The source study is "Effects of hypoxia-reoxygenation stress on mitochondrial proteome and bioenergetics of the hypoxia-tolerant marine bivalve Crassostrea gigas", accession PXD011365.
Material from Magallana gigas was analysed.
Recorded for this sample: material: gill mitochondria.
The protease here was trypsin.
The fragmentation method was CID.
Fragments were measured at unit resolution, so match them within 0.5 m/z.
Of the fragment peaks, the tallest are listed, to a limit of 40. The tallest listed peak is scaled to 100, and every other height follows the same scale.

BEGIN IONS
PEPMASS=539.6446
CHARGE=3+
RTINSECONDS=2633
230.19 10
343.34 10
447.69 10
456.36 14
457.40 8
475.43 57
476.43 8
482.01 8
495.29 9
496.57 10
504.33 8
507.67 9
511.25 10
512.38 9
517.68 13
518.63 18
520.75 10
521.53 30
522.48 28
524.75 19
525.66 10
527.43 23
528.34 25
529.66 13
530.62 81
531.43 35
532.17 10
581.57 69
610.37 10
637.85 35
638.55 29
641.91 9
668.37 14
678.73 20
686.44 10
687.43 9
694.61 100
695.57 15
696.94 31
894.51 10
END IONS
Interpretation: TKILPDPLEVQHAR
How sure: 99%
Competing matches: none in contention
Modified residues: none; Calculated mass: 1615.9046 Da; Share of listed intensity explained: 43%; Order not fixed by the main ion series: T1-K2, P5-D6, P7-E9, Q11-H12
Explained peaks:
b2	230.19
b3	343.34
b4	456.36
y8 2+	475.43
b13 3+	482.01
b9-H2O 2+	495.29
b9 2+	504.33
y4	511.25
y10 2+	581.57
y5	610.37
y11 2+	637.85
b6	668.37
b12 2+	686.44
y12 2+	694.61